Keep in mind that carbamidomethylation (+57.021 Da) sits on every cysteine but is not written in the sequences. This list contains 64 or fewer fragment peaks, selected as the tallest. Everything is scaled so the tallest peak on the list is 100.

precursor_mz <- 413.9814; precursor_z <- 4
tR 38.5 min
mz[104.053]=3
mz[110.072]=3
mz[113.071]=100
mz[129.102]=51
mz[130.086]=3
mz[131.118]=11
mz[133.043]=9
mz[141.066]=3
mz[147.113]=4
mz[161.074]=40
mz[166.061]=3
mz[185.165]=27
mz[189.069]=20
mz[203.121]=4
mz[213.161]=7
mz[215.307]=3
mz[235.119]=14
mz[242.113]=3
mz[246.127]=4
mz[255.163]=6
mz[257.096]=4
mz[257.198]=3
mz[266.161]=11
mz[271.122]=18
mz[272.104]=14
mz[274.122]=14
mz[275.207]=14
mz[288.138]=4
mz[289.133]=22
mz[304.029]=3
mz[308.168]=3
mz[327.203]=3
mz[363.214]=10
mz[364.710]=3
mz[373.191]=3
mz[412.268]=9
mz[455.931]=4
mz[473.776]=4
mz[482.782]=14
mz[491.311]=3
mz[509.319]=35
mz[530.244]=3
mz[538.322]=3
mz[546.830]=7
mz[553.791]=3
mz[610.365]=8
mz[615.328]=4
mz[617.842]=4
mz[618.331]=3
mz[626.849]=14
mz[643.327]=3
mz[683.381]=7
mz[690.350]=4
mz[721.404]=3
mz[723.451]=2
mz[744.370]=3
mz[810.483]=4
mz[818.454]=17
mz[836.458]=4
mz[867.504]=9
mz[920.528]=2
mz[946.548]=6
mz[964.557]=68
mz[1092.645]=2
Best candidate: GMVLCKPGSITPHKK
Confidence: high
Mods: only the fixed ones; Chemical formula: C72H125N21O19S2; Precursor mass error: +3.8 ppm; Backbone bonds with an ion: 13 of 14; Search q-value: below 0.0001; Protein match: Elongation factor Tu (tuf, A0AAI8QHM7); Position in protein: 295-309; Organism: Helicobacter cinaedi; Precursor neutral mass: 1651.896 Da; Residues the ladder does not order: G1-M2
Peak identities:
* 104.053 = imm. M
* 110.072 = imm. H
* 129.102 = y1-H2O
* 130.086 = y1-NH3
* 133.043 = imm. C(cam)
* 147.113 = y1
* 161.074 = a2
* 185.165 = internal VL-CO
* 189.069 = b2
* 213.161 = internal VL
* 235.119 = internal PH
* 242.113 = internal PGS
* 246.127 = internal LC-CO
* 255.163 = y4++
* 257.198 = y2-H2O
* 266.161 = internal HK
* 274.122 = internal LC
* 275.207 = y2
* 288.138 = b3
* 289.133 = internal CK
* 363.214 = internal PHK
* 373.191 = internal VLC
* 412.268 = y3
* 455.931 = y12+++
* 473.776 = y9-H2O++
* 482.782 = y9++
* 491.311 = y4-H2O
* 509.319 = y4
* 546.830 = y10++
* 610.365 = y5
* 617.842 = y11-H2O++
* 618.331 = y11-NH3++
* 626.849 = y11++
* 683.381 = y12++
* 723.451 = y6
* 810.483 = y7
* 867.504 = y8
* 946.548 = y9-H2O
* 964.557 = y9
* 1092.645 = y10

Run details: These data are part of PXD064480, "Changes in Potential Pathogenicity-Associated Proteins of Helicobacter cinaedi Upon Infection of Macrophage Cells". The biological material was derived from Helicobacter cinaedi CCUG 18818 = ATCC BAA-847. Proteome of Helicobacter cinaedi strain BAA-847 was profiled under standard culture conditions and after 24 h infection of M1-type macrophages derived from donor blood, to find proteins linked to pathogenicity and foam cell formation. Recorded for this sample: strain: ATCC BAA-847. Cleavage enzyme: trypsin. Acquired on Q Exactive HF.